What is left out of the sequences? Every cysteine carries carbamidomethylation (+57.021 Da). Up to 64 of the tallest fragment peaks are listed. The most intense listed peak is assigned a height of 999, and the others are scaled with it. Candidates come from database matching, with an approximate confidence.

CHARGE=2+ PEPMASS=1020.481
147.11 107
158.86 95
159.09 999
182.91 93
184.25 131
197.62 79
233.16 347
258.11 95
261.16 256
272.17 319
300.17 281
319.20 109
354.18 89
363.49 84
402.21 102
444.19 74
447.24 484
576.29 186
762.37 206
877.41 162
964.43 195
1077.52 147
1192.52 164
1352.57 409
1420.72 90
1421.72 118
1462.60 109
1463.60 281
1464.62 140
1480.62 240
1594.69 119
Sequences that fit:
1) FIWIQCDLSDWEQTAK, 0.99
Mods: only the fixed ones
Chemical formula: C93H134N22O28S
Theoretical neutral mass: 2038.9459 Da
Protein match: Retinol dehydrogenase 12 (ASPBRDRAFT_162852, A0A1L9U648)
Species: Aspergillus brasiliensis
Observed mass: 2038.947 Da
Order not shown by the fragments: F1-I2, E12-Q13, T14-A15
Fragment matches: 147.11 y(1), 159.09 immonium W, 233.16 a(2), 258.11 internal EQ, 261.16 b(2), 272.17 internal IW-CO, 300.17 internal IW, 319.20 y(3), 447.24 b(3), 576.29 y(5), 762.37 y(6), 877.41 y(7), 964.43 y(8), 1077.52 y(9), 1192.52 y(10), 1352.57 y(11), 1462.60 y(12)-H2O, 1463.60 y(12)-NH3, 1480.62 y(12)

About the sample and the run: The sample analysed here came from Aspergillus brasiliensis CBS 101740. Digest: trypsin. The mass spectrometer used for acquisition was Q Exactive HF.